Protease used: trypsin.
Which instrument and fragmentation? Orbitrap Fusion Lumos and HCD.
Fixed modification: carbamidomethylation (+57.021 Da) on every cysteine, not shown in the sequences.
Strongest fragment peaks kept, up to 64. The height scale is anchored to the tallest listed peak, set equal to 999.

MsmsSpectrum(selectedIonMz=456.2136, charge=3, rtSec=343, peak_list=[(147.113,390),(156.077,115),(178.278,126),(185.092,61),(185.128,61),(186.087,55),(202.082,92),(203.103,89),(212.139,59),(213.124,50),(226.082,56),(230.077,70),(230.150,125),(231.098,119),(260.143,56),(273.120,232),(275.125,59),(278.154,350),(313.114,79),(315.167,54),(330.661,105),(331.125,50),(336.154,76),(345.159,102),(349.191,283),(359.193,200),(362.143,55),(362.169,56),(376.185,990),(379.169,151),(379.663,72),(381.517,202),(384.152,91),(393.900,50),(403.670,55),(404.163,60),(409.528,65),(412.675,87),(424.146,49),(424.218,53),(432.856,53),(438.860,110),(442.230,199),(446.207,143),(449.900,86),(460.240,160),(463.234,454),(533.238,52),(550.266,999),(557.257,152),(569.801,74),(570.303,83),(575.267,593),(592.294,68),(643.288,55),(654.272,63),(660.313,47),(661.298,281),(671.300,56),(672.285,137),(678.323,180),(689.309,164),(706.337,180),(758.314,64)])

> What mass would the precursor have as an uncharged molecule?
1365.619 Da, the result of (m/z minus 1.00728) times 3.

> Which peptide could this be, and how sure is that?
KTETDNQSNAMK - 0.99

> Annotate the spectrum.
y1 (147.113); y2 (278.154); y3 (349.191); y4 (463.234); y5 (550.266); y6 (678.323); b2 (230.150); b3 (359.193); b4 (460.240); b5 (575.267); b6 (689.309); b6++ (345.159); y2-H2O (260.143); y4-NH3 (446.207); y5-NH3 (533.238); y6-H2O (660.313); y6-NH3 (661.298); y6-H2O++ (330.661); b2-H2O (212.139); b2-NH3 (213.124); b4-H2O (442.230); b5-H2O (557.257); b6-H2O (671.300); b6-NH3 (672.285); b6-H2O++ (336.154); internal-NA (186.087); internal-SN (202.082); internal-TE-CO (203.103); internal-DN (230.077); internal-TE (231.098); internal-SNA (273.120); internal-TDN-H2O (313.114); internal-TDN (331.125); internal-SNAM (404.163)

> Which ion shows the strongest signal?
The ion y5 gives the peak at m/z 550.266; it corresponds to the last 5 residues (SNAMK), charge 1+.

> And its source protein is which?
Terminal uridylyltransferase 4 (TUT4, Q5TAX3, Homo sapiens), residues 600 to 611.